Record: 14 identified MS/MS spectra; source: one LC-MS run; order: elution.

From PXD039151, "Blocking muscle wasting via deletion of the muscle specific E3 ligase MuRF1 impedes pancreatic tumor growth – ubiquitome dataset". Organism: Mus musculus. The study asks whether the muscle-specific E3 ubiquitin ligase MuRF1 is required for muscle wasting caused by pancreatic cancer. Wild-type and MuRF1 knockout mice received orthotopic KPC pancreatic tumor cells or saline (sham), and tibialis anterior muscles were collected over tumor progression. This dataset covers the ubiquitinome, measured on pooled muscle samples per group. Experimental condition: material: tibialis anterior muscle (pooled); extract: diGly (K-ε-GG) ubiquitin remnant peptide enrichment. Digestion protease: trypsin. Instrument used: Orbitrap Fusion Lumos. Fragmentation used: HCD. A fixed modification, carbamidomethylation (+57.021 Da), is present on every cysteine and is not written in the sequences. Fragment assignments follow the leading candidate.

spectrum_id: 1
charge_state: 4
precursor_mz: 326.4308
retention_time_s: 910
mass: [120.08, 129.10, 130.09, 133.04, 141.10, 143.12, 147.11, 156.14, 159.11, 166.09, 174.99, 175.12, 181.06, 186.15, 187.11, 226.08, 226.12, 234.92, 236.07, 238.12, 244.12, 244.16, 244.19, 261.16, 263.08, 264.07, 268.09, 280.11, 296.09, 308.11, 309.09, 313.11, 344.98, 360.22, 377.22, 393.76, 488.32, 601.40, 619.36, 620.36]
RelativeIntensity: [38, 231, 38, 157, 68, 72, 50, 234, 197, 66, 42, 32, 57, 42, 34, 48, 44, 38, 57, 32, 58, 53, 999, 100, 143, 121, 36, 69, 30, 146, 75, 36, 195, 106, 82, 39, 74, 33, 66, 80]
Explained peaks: {"y(1) +K": 147.11, "y(2) +N": 261.16, "y(3) +V": 360.22, "y(4) +K": 488.32, "y(5) +I": 601.40, "y(1)-H2O": 129.10, "y(1)-NH3": 130.09, "b(2)-H2O": 226.08, "b(3)-H2O": 313.11}
Peptide call: ENSEK(gg)IKVNK
Assignment confidence: 0.90
Theoretical neutral mass: 1301.6939 Da
Mass error: +0.1 ppm
Explained intensity: 17%
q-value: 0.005
From protein: 26S proteasome regulatory subunit 6A (Psmc3, O88685)
Protein's organism: Mus musculus
Order not fixed by the main ion series: E1-K5

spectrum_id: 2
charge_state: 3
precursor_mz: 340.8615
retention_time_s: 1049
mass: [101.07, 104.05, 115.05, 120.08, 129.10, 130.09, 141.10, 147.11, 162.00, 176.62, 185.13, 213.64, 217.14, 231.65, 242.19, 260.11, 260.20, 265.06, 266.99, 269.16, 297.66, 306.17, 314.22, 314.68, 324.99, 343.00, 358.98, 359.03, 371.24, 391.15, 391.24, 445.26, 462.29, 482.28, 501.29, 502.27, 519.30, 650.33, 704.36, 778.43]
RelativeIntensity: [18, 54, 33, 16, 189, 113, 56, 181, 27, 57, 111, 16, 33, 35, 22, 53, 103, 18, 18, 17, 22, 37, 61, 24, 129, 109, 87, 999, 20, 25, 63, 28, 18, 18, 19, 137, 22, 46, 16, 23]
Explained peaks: {"y(1) +K": 147.11, "y(2) +L": 260.20, "y(3) +M": 391.24, "y(4) +Q": 519.30, "y(5) +M": 650.33, "y(6) +K": 778.43, "b(2) +K(gg)K": 371.24, "y(1)-H2O": 129.10, "y(1)-NH3": 130.09, "y(2)-H2O": 242.19, "y(4)-H2O": 501.29, "Q immonium": 101.07, "M immonium": 104.05}
Peptide call: K(gg)KMQMLK
Assignment confidence: 0.90
Lower-ranked matches: KK(gg)MQMLK [0.10]
Same sequence; the site is what is uncertain.
Theoretical neutral mass: 1019.5620 Da
Mass error: +0.7 ppm
Explained intensity: 28%
Order not fixed by the main ion series: none

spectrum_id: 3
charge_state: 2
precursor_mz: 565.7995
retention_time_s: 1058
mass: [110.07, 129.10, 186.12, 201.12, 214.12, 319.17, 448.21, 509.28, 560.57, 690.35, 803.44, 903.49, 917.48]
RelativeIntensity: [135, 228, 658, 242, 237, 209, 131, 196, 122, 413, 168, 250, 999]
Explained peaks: {"y(3) +GSR": 319.17, "y(4) +E": 448.21, "y(5) +K(gg)": 690.35, "y(6) +I": 803.44, "y(7) +N": 917.48, "b(2) +NV": 214.12, "a(2)": 186.12}
Peptide call: NVNIK(gg)EGSR
Assignment confidence: 0.99
Theoretical neutral mass: 1129.5840 Da
Mass error: +0.4 ppm
Explained intensity: 71%
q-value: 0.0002
From protein: Titin (Ttn, A2ASS6)
Protein's organism: Mus musculus
Order not fixed by the main ion series: N1-V2, G7-R9

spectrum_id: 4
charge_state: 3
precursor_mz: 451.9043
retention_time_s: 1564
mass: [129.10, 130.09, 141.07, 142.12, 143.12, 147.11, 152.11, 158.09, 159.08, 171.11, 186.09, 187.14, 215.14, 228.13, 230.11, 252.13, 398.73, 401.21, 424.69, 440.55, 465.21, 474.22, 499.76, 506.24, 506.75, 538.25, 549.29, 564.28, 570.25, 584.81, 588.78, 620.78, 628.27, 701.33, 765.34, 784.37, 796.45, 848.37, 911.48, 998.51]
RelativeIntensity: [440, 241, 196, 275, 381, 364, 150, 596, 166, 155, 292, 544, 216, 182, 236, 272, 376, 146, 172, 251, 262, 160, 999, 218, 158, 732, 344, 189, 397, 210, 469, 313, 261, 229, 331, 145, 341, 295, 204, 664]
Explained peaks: {"y(1) +K": 147.11, "y(7)": 796.45, "y(7) 2+": 398.73, "y(8) +D": 911.48, "y(9) +S": 998.51, "y(9) 2+": 499.76, "y(10) 2+ +V": 549.29, "y(11) 2+ +A": 584.81, "b(2) +NA": 186.09, "y(1)-H2O": 129.10, "y(1)-NH3": 130.09, "a(2)": 158.09}
Peptide call: NAAVSDSGKYTIK
Assignment confidence: 0.99
Theoretical neutral mass: 1352.6936 Da
Mass error: -1.9 ppm
Explained intensity: 40%
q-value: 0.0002
From protein: Titin (Ttn, A2ASS6)
Protein's organism: Mus musculus
Order not fixed by the main ion series: N1-A2, S7-I12

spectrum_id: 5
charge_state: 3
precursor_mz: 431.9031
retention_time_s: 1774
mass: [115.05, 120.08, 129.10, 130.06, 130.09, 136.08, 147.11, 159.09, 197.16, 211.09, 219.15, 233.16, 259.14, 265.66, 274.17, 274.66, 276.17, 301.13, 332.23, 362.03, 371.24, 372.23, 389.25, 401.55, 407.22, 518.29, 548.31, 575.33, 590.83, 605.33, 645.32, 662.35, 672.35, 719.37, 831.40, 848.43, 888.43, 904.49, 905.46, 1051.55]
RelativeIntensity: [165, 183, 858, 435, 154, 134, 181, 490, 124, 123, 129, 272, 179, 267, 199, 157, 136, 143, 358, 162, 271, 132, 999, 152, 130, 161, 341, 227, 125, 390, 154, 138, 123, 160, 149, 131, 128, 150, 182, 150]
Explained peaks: {"y(1) +K": 147.11, "y(3) +EK(gg)": 518.29, "y(4) +S": 605.33, "y(5) +N": 719.37, "b(2) +KF": 276.17, "b(3) +I": 389.25, "b(4) +W": 575.33, "y(1)-H2O": 129.10, "y(1)-NH3": 130.09, "b(2)-NH3": 259.14, "b(3)-H2O": 371.24, "b(5)-NH3": 672.35, "b(7)-NH3": 888.43, "int(WN)": 301.13, "F immonium": 120.08, "W immonium": 159.09}
Peptide call: KFIWNSEK(gg)K
Assignment confidence: 0.99
Theoretical neutral mass: 1292.6877 Da
Mass error: -0.2 ppm
Explained intensity: 52%
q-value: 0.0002
From protein: Sodium/potassium-transporting ATPase subunit beta-1 (Atp1b1, P14094)
Protein's organism: Mus musculus
Order not fixed by the main ion series: K1-F2, E7-K8

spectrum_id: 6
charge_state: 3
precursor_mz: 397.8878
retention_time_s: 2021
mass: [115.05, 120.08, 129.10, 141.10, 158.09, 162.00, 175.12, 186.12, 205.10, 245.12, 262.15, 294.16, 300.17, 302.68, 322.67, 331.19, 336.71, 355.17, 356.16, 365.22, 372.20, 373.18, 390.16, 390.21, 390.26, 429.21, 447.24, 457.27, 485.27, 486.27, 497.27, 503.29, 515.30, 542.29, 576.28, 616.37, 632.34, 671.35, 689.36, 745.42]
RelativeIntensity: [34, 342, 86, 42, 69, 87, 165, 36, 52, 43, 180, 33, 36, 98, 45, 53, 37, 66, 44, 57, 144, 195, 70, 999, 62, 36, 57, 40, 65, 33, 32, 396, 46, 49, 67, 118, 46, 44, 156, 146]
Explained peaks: {"y(1) +R": 175.12, "y(2) +S": 262.15, "y(3) +Q": 390.21, "y(4) +I": 503.29, "y(5) +L": 616.37, "y(6) +E": 745.42, "b(2) +FG": 205.10, "b(3) +K(gg)": 447.24, "b(4) +E": 576.28, "b(5) +L": 689.36, "y(1)-NH3": 158.09, "y(2)-NH3": 245.12, "y(3)-H2O": 372.20, "y(3)-NH3": 373.18, "y(4)-NH3": 486.27, "y(7)-H2O 2+": 485.27, "b(5)-H2O": 671.35, "int(GK(gg))": 300.17, "int(GK(gg)E)": 429.21, "int(GK(gg)EL)": 542.29, "F immonium": 120.08}
Peptide call: FGK(gg)ELIQSR
Assignment confidence: 0.99
Theoretical neutral mass: 1190.6408 Da
Mass error: +0.7 ppm
Explained intensity: 77%
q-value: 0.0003
From protein: Titin (Ttn, A2ASS6)
Protein's organism: Mus musculus
Order not fixed by the main ion series: F1-G2

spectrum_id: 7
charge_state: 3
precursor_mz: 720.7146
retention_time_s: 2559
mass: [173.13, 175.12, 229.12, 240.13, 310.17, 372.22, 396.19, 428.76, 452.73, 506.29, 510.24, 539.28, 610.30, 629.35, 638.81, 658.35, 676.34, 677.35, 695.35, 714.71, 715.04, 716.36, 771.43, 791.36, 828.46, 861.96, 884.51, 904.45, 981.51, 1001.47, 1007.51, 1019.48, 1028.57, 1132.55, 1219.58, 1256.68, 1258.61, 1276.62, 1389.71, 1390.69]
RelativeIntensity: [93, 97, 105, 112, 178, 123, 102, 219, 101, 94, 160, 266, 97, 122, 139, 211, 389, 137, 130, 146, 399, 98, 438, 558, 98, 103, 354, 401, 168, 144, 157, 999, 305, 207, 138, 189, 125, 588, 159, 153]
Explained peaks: {"y(2) +YK": 310.17, "y(4) +TQ": 539.28, "y(5) +H": 676.34, "y(6) +D": 791.36, "y(6) 2+": 396.19, "y(7) +I": 904.45, "y(7) 2+": 452.73, "y(8) +D": 1019.48, "y(8) 2+": 510.24, "y(9) +I": 1132.55, "y(10) +S": 1219.58, "y(10) 2+": 610.30, "y(11) +G": 1276.62, "y(11) 2+": 638.81, "y(12) +L": 1389.71, "y(12) 2+": 695.35, "b(5)": 658.35, "b(6) +L": 771.43, "b(7) +L": 884.51, "b(9) +GS": 1028.57, "b(11) +ID": 1256.68, "b(15) 2+": 861.96, "b(17) 2+ +QY": 1007.51, "y(8)-H2O": 1001.47, "y(11)-H2O": 1258.61, "p-H2O 3+": 714.71, "p-NH3 3+": 715.04, "int(ID)": 229.12}
Peptide call: KASEK(gg)LLGSIDIDHTQYK
Assignment confidence: 0.90
Lower-ranked matches: K(gg)ASEKLLGSIDIDHTQYK [0.05]
Same sequence; the site is what is uncertain.
Theoretical neutral mass: 2159.1222 Da
Mass error: -0.1 ppm
Explained intensity: 83%
Order not fixed by the main ion series: K1-K5

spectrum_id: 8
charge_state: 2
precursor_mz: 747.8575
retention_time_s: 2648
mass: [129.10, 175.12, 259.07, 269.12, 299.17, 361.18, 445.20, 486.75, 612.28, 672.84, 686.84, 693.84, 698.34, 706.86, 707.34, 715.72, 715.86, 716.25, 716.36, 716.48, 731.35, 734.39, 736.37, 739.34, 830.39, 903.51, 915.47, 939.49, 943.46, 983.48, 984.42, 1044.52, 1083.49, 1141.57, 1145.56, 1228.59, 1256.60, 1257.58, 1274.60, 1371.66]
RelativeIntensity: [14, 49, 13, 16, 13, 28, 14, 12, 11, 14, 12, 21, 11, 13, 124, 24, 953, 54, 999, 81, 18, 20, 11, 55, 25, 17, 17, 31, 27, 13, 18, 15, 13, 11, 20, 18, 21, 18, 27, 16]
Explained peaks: {"y(1) +R": 175.12, "y(6)": 736.37, "b(4)": 612.28, "b(6) +FA": 830.39, "b(7) +I": 943.46, "b(8) +T": 1044.52, "y(9)-CH4SO": 1145.56, "y(10)-CH4SO": 1274.60, "b(2)-NH3": 269.12, "b(10)-CH4SO": 1256.60, "a(7)": 915.47, "p-CH4SO 2+": 715.86, "p-NH3 2+": 739.34, "p-CH4SO 2+ iso1": 716.36}
Peptide call: REYYFAITM(ox)ER
Assignment confidence: 0.90
Theoretical neutral mass: 1493.6973 Da
Mass error: +2.1 ppm
Explained intensity: 78%
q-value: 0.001
From protein: Succinate--CoA ligase [ADP-forming] subunit beta, mitochondrial (Sucla2, Q9Z2I9)
Protein's organism: Mus musculus
Order not fixed by the main ion series: R1-Y4, M9-E10

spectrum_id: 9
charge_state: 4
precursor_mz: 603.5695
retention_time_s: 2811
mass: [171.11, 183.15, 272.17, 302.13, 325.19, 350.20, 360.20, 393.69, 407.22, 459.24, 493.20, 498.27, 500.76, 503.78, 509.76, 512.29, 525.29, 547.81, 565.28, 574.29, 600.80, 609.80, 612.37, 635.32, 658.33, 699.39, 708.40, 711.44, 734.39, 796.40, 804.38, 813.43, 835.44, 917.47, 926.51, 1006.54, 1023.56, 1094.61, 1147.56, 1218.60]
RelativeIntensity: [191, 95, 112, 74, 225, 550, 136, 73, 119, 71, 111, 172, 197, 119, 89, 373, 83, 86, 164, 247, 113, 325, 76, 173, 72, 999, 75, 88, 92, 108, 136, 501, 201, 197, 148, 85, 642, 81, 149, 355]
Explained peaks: {"y(3) +ANR": 360.20, "y(5) +PK(gg)": 699.39, "y(5) 2+": 350.20, "y(6) +N": 813.43, "y(6) 2+": 407.22, "y(7) +L": 926.51, "y(8) +P": 1023.56, "y(8) 2+": 512.29, "y(9) +A": 1094.61, "y(9) 2+": 547.81, "b(2) +VA": 171.11, "y(6)-NH3": 796.40, "y(8)-NH3": 1006.54, "y(8)-NH3 2+": 503.78, "int(TEA)": 302.13, "int(PLN)": 325.19, "int(PEEH)": 493.20}
Peptide call: VAPEEHPTLLTEAPLNPK(gg)ANR
Assignment confidence: 0.90
Theoretical neutral mass: 2410.2605 Da
Mass error: -4.8 ppm
Explained intensity: 58%
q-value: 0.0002
Order not fixed by the main ion series: V1-A2, P3-E12, P17-K18, A19-R21

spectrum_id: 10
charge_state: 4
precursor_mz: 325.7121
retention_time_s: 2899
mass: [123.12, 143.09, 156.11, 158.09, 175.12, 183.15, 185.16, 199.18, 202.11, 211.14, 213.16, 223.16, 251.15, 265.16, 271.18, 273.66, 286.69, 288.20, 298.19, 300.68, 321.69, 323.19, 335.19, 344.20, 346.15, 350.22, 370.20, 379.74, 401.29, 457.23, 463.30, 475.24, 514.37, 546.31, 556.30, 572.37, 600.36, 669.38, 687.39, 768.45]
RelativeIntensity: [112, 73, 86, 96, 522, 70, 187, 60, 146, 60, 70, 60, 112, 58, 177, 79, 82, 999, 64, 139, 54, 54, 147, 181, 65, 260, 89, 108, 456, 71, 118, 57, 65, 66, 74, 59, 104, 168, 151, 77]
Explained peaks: {"y(1) +R": 175.12, "y(2) +L": 288.20, "y(3) +I": 401.29, "y(4) +I": 514.37, "b(2) +IV": 213.16, "b(3) +H": 350.22, "b(4) +I": 463.30, "b(5) +H": 600.36, "b(5) 2+": 300.68, "b(6) +S": 687.39, "b(6) 2+": 344.20, "y(1)-NH3": 158.09, "y(2)-NH3": 271.18, "b(6)-H2O": 669.38, "b(6)-H2O 2+": 335.19, "b(7)-H2O": 768.45, "a(2)": 185.16, "a(5)": 572.37, "int(HI-CO)": 223.16, "int(HI)": 251.15, "int(HIHS)": 475.24}
Peptide call: IVHIHSVIILR
Assignment confidence: 0.99
Theoretical neutral mass: 1298.8187 Da
Mass error: +0.5 ppm
Explained intensity: 74%
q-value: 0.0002
Order not fixed by the main ion series: I1-V2

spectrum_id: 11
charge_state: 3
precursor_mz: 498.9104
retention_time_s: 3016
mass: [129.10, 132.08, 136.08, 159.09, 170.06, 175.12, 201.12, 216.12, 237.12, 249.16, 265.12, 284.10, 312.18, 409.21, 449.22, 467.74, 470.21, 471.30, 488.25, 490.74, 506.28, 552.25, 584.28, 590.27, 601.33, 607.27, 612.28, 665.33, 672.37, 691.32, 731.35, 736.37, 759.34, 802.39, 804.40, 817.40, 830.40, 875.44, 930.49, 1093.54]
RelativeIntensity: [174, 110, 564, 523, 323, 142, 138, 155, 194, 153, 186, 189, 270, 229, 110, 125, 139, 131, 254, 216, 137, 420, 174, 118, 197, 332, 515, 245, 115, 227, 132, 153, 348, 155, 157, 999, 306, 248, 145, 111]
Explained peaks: {"y(3) +YCK": 470.21, "y(4) +H": 607.27, "y(6) +PL": 817.40, "y(6) 2+": 409.21, "y(7) +I": 930.49, "y(1)-H2O": 129.10, "b(2)-NH3": 284.10, "Y immonium": 136.08, "W immonium": 159.09}
Peptide call: WNTYIPLHYCK
Assignment confidence: 0.95
Theoretical neutral mass: 1493.7126 Da
Mass error: -2.1 ppm
Explained intensity: 34%
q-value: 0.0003
From protein: Starch-binding domain-containing protein 1 (Stbd1, Q8C7E7)
Protein's organism: Mus musculus
Order not fixed by the main ion series: W1-Y4, P6-L7, Y9-K11
Further peaks fit a co-eluting peptide: VEVRPMM(ox)YVALTYDHR, charge 4, m/z 499.75; its peaks: y(1) 175.12, y(2) 312.18, y(4) 590.27, y(5) 691.32, y(6) 804.40, y(7) 875.44

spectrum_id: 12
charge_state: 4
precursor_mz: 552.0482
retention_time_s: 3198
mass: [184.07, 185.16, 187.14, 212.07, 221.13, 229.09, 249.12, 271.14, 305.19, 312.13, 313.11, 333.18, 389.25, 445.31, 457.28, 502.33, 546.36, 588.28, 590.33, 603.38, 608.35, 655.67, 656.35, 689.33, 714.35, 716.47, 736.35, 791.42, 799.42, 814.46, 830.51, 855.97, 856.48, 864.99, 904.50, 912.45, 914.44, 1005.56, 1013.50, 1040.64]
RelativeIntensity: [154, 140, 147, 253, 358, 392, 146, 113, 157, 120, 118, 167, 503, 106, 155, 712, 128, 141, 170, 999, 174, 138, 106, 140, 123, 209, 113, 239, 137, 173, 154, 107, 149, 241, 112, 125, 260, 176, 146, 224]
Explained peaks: {"y(2) +K(gg)K": 389.25, "y(3) +L": 502.33, "y(4) +T": 603.38, "y(5) +L": 716.47, "y(6) +N": 830.51, "y(8) +PL": 1040.64, "y(13) 2+": 814.46, "y(14) 2+ +T": 864.99, "b(2) +NN": 229.09, "y(14)-H2O 2+": 855.97, "y(14)-NH3 2+": 856.48, "b(2)-NH3": 212.07, "b(3)-H2O": 312.13, "b(3)-NH3": 313.11, "b(13)-H2O 2+": 736.35, "int(TF-CO)": 221.13, "int(TF)": 249.12, "int(TLK(gg))": 457.28}
Peptide call: NNTFTSVYHTPLNLTLK(gg)K
Assignment confidence: 0.99
Theoretical neutral mass: 2204.1590 Da
Mass error: +2.1 ppm
Explained intensity: 61%
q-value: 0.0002
From protein: Nebulin-related-anchoring protein (Nrap, Q80XB4)
Protein's organism: Mus musculus
Order not fixed by the main ion series: T3-F4, S6-T10, P11-L12, K17-K18

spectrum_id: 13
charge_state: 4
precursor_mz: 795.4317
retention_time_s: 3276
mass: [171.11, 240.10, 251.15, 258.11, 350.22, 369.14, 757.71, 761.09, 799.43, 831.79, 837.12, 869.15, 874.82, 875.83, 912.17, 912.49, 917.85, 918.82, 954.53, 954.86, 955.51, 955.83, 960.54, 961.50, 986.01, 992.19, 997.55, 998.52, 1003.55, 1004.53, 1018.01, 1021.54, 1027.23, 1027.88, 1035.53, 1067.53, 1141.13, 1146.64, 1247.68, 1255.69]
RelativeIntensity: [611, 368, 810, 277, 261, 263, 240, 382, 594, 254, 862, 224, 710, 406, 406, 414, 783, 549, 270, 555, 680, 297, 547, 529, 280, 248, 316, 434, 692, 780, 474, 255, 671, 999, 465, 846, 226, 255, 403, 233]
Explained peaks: {"y(10)": 1146.64, "y(11) +T": 1247.68, "y(20) 2+": 1141.13, "y(20) 3+": 761.09, "y(21) 3+ +D": 799.43, "y(22) 3+ +L": 837.12, "y(23) 3+ +L": 874.82, "y(24) 3+ +E": 917.85, "y(25) 3+ +Q": 960.54, "y(26) 3+ +E": 1003.55, "y(27) 3+ +A": 1027.23, "b(2) +VA": 171.11, "y(6)-NH3 2+": 350.22}
Peptide call: VAEQELLDASERVQLLHTQNTSLINTKK
Assignment confidence: 0.90
Theoretical neutral mass: 3177.6994 Da
Mass error: -0.5 ppm
Explained intensity: 37%
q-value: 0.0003
From protein: Myosin-4 (Myh4, Q5SX39)
Protein's organism: Mus musculus
Order not fixed by the main ion series: A9-H17, Q19-K28

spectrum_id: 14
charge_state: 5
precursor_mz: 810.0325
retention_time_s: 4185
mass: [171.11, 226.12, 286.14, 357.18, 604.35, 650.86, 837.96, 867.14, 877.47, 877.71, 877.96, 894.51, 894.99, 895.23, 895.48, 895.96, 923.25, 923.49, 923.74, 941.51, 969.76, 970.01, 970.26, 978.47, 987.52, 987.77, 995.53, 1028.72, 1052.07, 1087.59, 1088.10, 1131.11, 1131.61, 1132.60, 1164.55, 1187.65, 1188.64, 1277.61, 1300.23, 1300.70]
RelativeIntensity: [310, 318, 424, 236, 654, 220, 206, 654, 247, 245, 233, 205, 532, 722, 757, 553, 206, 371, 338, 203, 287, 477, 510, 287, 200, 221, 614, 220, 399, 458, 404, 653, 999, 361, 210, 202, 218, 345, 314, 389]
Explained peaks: {"y(5)": 604.35, "y(13) 2+": 837.96, "y(14) 2+ +L": 894.51, "y(16) 2+ +SD": 995.53, "y(17) 2+ +L": 1052.07, "y(18) 2+ +A": 1087.59, "y(19) 2+ +S": 1131.11, "y(20) 2+ +L": 1187.65, "y(23) 3+ +PGA": 867.14, "b(2) +VA": 171.11, "b(3) +D": 286.14, "b(4) +A": 357.18, "int(PGA)": 226.12, "y(19) 2+ iso1": 1131.61}
Peptide call: VADALANAAGHLDDLPGALSALSDLHAHK(gg)LRVDPVNFK
Assignment confidence: 0.90
Theoretical neutral mass: 4045.1134 Da
Mass error: +3.1 ppm
Explained intensity: 41%
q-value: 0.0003
Order not fixed by the main ion series: V1-A2, L5-L15, P16-A18, S23-D24, H26-D33, P34-K38